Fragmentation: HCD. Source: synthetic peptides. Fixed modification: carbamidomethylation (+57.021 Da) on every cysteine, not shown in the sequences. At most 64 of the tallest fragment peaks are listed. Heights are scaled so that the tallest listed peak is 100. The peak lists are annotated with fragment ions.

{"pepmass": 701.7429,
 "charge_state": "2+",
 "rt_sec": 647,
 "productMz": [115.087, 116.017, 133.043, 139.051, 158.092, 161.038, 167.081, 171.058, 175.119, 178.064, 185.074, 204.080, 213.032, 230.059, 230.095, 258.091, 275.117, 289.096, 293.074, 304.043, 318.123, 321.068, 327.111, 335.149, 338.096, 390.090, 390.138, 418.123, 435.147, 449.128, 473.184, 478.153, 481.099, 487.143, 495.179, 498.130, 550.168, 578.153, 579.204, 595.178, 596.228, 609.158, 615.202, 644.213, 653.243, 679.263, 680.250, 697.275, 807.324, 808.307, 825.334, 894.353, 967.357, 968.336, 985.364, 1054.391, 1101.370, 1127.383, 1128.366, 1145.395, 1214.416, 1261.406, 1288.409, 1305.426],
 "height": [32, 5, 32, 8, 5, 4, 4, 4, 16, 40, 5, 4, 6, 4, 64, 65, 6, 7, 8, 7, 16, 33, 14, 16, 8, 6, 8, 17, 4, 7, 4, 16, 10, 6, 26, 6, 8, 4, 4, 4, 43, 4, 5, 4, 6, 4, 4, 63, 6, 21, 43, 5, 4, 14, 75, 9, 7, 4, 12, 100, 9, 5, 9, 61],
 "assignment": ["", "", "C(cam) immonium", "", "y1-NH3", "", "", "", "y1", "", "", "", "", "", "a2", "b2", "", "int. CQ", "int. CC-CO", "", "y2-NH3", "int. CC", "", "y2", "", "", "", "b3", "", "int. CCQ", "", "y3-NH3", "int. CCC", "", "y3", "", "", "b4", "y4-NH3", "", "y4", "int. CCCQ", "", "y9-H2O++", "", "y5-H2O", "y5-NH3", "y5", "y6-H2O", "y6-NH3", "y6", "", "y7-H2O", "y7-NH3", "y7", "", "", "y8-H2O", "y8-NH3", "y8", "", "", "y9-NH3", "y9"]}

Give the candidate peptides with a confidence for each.
PCCCQTTCCR [confident, 99%]

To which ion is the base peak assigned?
The peak at m/z 1145.395 belongs to y8, i.e. the last 8 residues (CCQTTCCR), charge 1+.

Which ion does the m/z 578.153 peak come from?
Ion b4 is the peak at m/z 578.153: the first 4 residues (PCCC), charge 1+.

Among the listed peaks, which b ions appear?
b2, b3 and b4.